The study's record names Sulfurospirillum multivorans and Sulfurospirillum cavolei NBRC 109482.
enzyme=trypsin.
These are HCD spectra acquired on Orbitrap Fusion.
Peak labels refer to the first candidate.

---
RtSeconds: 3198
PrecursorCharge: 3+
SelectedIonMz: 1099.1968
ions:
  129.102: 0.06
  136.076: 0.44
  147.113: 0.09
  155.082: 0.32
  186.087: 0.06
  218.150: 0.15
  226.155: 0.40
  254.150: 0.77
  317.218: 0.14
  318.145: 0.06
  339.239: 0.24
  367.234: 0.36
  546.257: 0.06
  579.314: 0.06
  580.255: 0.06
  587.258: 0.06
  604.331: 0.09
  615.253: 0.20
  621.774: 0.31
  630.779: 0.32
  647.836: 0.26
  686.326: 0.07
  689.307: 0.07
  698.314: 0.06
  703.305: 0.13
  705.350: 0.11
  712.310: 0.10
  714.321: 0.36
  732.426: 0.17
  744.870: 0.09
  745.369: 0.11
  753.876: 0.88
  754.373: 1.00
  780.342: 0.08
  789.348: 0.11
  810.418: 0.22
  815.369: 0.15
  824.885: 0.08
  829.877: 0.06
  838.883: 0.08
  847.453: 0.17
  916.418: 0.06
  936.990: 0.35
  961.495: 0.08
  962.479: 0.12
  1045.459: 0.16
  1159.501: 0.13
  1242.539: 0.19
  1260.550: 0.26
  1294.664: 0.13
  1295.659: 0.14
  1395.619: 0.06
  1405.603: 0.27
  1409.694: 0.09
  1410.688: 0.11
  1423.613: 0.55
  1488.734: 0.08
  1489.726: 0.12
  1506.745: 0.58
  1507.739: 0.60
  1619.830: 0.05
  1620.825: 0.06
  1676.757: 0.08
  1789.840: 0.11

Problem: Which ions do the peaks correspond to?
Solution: 147.113 (y1), 218.150 (y2), 317.218 (y3), 604.331 (y6), 732.426 (y7), 847.453 (y8), 961.495 (y9), 1294.664 (y12), 647.836 (y12++), 1409.694 (y13), 705.350 (y13++), 1506.745 (y14), 753.876 (y14++), 1619.830 (y15), 810.418 (y15++), 936.990 (y18++), 186.087 (b2), 615.253 (b5), 714.321 (b6), 815.369 (b7), 916.418 (b8), 1045.459 (b9), 1159.501 (b10), 580.255 (b10++), 1260.550 (b11), 630.779 (b11++), 1423.613 (b12), 712.310 (b12++), 789.348 (b14++), 1676.757 (b15), 838.883 (b15++), 1789.840 (b16), 129.102 (y1-H2O), 1488.734 (y14-H2O), 1489.726 (y14-NH3), 744.870 (y14-H2O++), 745.369 (y14-NH3++), 1242.539 (b11-H2O), 621.774 (b11-H2O++), 1405.603 (b12-H2O), 703.305 (b12-H2O++), 780.342 (b14-H2O++), 829.877 (b15-H2O++), 587.258 (a5), 686.326 (a6), 1395.619 (a12), 155.082 (internal PG), 254.150 (internal PGV), 318.145 (internal YPG), 367.234 (internal PGVL), 546.257 (internal PN(deam)GYL), 579.314 (internal PGVLPN(deam)), 136.076 (Y immonium), 754.373 (y14++ isotope), 1295.659 (y12 isotope), 1410.688 (y13 isotope), 1507.739 (y14 isotope), 1620.825 (y15 isotope)

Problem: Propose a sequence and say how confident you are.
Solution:
- ANYEHVTTENTYPGVLPN(deam)GYLNDKATDVAK, probability 95%

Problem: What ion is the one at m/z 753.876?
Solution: At m/z 753.876: y14++, corresponding to the last 14 residues (PNGYLNDKATDVAK), charge 2+.

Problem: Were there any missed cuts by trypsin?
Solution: n = 1; after K24.

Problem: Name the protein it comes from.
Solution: Porin (SMUL_3013, A0AA86DZD5, Sulfurospirillum multivorans), residues 380 to 409.

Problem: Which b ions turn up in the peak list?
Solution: b2, b5, b6, b7, b8, b9, b10, b11, b12, b14, b15 and b16.